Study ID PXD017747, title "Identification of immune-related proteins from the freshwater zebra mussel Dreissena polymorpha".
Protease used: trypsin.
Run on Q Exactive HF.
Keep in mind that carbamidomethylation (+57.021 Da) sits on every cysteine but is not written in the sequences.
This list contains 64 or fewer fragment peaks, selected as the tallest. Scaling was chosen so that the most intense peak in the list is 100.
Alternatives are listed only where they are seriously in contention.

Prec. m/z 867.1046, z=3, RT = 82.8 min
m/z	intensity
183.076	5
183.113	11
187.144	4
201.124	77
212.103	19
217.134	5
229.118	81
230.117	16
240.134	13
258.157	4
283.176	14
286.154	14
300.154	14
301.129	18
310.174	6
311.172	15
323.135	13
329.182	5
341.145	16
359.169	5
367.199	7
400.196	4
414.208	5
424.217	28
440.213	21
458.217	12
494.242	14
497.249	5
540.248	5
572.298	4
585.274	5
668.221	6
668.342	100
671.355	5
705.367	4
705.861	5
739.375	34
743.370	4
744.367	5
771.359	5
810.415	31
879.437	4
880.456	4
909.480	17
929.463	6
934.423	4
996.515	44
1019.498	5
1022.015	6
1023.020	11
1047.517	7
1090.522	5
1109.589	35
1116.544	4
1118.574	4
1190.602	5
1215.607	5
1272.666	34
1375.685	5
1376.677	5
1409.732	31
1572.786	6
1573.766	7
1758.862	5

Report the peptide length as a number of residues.
Residues: 24.

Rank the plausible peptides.
VEAGTVWVNAYHYISVAAPFGGYK (prob. 99%)

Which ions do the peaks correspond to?
668.34 = y6 | 229.12 = b2 | 201.12 = a2 | 996.52 = y10 | 1109.59 = y11 | 1272.67 = y12 | 739.38 = y7 | 810.42 = y8 | 1409.73 = y13 | 424.22 = y4 | 440.21 = b5-H2O | 301.13 = int. YH | 909.48 = y9 | 300.15 = b3 | 286.15 = int. VW | 240.13 = int. AAP | 458.22 = b5 | 367.20 = y3 | 310.17 = y2 | 1022.02 = y18++ | 1572.79 = y14 | 329.18 = int. AGTV | 359.17 = int. PFGG | 1190.60 = b11 | 705.37 = y13++ | 879.44 = y16++ | 743.37 = b7 | 400.20 = int. WVN

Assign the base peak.
m/z: 668.342 | Ion: y6 | Description: the last 6 residues (PFGGYK), charge 1+

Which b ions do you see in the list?
b2, b3, b5, b7 and b11.

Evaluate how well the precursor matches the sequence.
Error +0.5 ppm vs. calculated m/z 867.1042.